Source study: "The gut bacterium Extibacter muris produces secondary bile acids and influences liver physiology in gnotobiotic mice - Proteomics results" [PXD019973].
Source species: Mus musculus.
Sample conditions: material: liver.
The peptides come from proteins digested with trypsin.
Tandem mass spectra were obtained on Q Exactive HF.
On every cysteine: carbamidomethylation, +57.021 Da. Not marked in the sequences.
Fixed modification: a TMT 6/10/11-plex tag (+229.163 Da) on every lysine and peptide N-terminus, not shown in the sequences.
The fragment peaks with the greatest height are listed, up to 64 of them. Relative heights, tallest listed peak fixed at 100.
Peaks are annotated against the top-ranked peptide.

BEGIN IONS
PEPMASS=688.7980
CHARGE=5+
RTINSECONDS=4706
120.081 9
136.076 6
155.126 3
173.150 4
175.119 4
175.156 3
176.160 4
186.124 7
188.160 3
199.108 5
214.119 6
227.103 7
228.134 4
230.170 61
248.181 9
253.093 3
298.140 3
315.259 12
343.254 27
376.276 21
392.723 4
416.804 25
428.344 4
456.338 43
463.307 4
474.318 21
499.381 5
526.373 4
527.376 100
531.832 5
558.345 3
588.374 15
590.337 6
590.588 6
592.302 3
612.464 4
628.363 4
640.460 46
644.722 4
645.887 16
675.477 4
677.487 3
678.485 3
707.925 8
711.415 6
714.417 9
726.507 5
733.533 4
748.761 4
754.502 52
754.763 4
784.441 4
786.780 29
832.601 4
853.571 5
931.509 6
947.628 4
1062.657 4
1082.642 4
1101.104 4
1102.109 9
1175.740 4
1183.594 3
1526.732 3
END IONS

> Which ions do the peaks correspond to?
{"120.08": "imm. F", "186.12": "internal NV-CO", "199.11": "internal PE-CO", "214.12": "internal NV", "227.10": "internal PE", "228.13": "internal IN", "230.17": "cleaved tag", "253.09": "internal HD", "298.14": "internal PEA", "315.26": "a1", "343.25": "b1", "376.28": "y1", "416.80": "y3++", "428.34": "a2", "456.34": "b2", "474.32": "y4++", "499.38": "a3", "527.38": "b3", "531.83": "y5++", "558.35": "internal AEK", "588.37": "y6++", "612.46": "a4", "640.46": "b4", "644.72": "y10+++", "645.89": "y7++", "711.42": "y12+++", "714.42": "y8++", "726.51": "a5", "733.53": "y2", "754.50": "b5", "784.44": "internal PEAEK", "786.78": "y14+++", "832.60": "y3", "853.57": "b6", "931.51": "internal PEAEKF", "947.63": "y4", "1062.66": "y5", "1082.64": "b8", "1175.74": "y6"}

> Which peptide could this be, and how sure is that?
1. IIAINVNDPEAEKFHDIDDVKK - 0.99

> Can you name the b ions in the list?
b1, b2, b3, b4, b5, b6 and b8.

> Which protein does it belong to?
Inorganic pyrophosphatase 2, mitochondrial (Ppa2, Q91VM9), residues 199 to 220.

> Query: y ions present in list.
y1, y2, y3, y4, y5, y6, y7, y8, y10, y12 and y14.